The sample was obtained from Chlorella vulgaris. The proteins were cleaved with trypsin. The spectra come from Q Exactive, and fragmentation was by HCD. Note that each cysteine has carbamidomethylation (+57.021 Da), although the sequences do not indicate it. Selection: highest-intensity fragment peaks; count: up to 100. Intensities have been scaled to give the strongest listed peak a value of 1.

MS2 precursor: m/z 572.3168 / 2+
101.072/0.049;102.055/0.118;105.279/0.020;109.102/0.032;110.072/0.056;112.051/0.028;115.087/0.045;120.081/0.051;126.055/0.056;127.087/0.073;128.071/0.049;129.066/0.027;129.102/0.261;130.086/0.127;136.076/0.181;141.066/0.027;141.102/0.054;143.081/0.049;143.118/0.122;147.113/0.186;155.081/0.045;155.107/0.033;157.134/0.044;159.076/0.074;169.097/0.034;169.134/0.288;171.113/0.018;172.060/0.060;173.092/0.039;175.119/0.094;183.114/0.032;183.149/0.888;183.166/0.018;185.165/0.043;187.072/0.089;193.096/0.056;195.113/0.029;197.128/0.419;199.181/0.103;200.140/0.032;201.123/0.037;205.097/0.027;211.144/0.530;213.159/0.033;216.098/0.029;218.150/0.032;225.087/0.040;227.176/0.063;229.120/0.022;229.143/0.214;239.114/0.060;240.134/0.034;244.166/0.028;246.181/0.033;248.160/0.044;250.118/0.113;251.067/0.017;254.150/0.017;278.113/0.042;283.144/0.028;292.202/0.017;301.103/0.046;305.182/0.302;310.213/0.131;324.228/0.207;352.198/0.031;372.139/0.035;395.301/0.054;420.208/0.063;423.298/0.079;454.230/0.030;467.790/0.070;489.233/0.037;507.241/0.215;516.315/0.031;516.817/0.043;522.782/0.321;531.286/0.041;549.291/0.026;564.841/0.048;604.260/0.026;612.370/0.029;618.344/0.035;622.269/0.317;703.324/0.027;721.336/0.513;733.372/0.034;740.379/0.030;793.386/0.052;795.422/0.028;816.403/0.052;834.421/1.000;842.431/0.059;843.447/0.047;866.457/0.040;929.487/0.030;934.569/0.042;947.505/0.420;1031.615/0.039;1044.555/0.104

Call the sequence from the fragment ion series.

Precursor (2+) at m/z 572.3168: neutral mass 1142.619 Da.

The y series goes from the C-terminus, and its starting value is water plus a proton (19.018):
y1 147.113: +128.095 = K
y2 248.160: +101.047 = T
y3 305.182: +57.022 = G
y4 420.208: +115.026 = D
y5 507.241: +87.033 = S
y6 622.269: +115.028 = D
y7 721.336: +99.067 = V
y8 834.421: +113.085 = L/I
y9 947.505: +113.084 = L/I
y10 1044.555: +97.050 = P
Delta mass, final y ion to intact peptide (MH+): 99.07 = V

b series, N-terminal end first, starting from the mass of a proton (1.007):
b2 197.128: +196.121 = maybe P + V; order not shown
b3 310.213: +113.085 = L/I
b4 423.298: +113.085 = L/I

This spectrum was matched to VPILVDSDGTK, which has a computed mass of 1142.618 Da. These steps cannot tell L from I.

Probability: 0.99
Interpreted peaks:
129.102 y(1)-H2O+
130.086 y(1)-NH3+
141.066 int GT-H2O
147.113 y(1)+
159.076 int GT
169.134 a(2)+
183.149 int PI-CO
185.165 int LV-CO
197.128 b(2)+
199.181 int IL-CO
211.144 int PI
213.159 int LV
227.176 int IL
248.160 y(2)+
292.202 b(3)-H2O+
305.182 y(3)+
310.213 b(3)+
324.228 int PIL
395.301 a(4)+
420.208 y(4)+
423.298 b(4)+
489.233 y(5)-H2O+
507.241 y(5)+
522.782 y(10)++
604.260 y(6)-H2O+
622.269 y(6)+
703.324 y(7)-H2O+
721.336 y(7)+
816.403 y(8)-H2O+
834.421 y(8)+
929.487 y(9)-H2O+
947.505 y(9)+
1044.555 y(10)+